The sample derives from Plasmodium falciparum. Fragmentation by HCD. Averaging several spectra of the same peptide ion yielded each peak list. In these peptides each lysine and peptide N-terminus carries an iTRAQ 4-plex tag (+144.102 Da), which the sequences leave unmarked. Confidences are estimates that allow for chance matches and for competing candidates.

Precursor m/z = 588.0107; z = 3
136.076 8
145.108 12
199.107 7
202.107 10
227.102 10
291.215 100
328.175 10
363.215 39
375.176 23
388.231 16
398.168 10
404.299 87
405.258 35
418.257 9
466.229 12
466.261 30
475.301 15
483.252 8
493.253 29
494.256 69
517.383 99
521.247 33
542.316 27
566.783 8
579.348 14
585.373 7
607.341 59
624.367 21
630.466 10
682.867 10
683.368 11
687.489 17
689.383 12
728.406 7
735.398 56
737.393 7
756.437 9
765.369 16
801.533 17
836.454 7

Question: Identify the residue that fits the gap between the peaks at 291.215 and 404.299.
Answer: The residue mass of leucine or isoleucine (L/I) is 113.084, which matches the gap of 113.084.

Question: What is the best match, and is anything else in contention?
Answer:
1) AFMLQPENGILIK (99%)

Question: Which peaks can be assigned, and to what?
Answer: {"145.108": "tag ion", "199.107": "int(PE-CO)", "227.102": "int(PE)", "291.215": "y1", "363.215": "b2", "398.168": "int(PENG)", "404.299": "y2", "466.261": "a3", "494.256": "b3", "517.383": "y3", "579.348": "a4", "607.341": "b4", "630.466": "y4", "687.489": "y5", "735.398": "b5", "801.533": "y6"}